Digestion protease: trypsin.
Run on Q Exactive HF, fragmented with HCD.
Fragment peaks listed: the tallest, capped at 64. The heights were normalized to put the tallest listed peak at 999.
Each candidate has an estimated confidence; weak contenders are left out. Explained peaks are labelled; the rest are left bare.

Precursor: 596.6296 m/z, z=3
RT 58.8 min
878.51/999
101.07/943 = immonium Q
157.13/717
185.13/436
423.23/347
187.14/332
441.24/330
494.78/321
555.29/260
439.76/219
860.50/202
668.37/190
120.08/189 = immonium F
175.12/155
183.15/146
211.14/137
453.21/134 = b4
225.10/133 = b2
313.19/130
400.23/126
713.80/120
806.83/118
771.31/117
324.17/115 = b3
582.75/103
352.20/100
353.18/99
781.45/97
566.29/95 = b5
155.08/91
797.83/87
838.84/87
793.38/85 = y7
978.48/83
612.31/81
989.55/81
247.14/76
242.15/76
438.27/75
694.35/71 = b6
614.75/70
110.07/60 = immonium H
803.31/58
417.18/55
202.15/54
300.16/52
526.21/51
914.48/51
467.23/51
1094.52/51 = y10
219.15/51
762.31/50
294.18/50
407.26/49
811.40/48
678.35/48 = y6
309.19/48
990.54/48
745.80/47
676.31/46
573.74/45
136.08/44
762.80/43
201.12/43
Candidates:
  SHVELQPGFDFQQAGK (90%)
Modifications: none
Elemental formula: C80H118N22O25
Calculated monoisotopic mass: 1786.8638 Da
Error: +1.7 ppm
Explained intensity: 20%
Bonds covered: 7 of 15
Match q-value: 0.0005
Observed mass: 1786.867 Da
Residues the ladder does not order: S1-H2, P7-F9, F11-K16